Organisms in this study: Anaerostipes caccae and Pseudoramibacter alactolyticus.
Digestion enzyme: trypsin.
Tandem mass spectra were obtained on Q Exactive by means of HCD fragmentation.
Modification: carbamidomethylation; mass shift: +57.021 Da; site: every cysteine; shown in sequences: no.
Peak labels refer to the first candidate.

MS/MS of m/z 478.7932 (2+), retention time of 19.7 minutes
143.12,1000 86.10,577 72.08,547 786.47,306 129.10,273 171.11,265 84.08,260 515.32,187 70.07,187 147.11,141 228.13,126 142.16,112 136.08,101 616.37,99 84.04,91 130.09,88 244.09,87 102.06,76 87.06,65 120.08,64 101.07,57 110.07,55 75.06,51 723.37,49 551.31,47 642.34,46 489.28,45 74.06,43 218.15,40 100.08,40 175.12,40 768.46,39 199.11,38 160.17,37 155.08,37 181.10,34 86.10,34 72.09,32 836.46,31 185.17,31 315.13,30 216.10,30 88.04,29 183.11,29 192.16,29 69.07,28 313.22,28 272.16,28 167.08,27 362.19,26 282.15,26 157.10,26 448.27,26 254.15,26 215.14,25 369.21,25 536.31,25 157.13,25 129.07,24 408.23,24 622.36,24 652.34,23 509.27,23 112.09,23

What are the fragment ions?
y1 +K 147.11
y2 +A 218.15
y5 +PTV 515.32
y6 +T 616.37
y8 +GL 786.47
b2 +AV 171.11
b3 +G 228.13
y1-H2O 129.10
y1-NH3 130.09
y8-H2O 768.46
b7-H2O 622.36
a2 143.12
int VG 157.10
int TP-H2O 181.10
int TP 199.11
int LT 215.14
int GLT-H2O 254.15
int GLT 272.16
int GLTP 369.21
imm. P 70.07
imm. V 72.08
imm. T 74.06
imm. K-NH3 84.08
imm. L/I 86.10

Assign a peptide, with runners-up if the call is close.
AVGLTPTVAK (99%)

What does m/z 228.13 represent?
You are looking at b3 at m/z 228.13, which corresponds to the first 3 residues (AVG), charge 1+.

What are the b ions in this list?
b2 and b3.

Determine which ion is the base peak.
The peak at m/z 143.12 belongs to a2, i.e. the first 2 residues (AV), charge 1+, minus CO.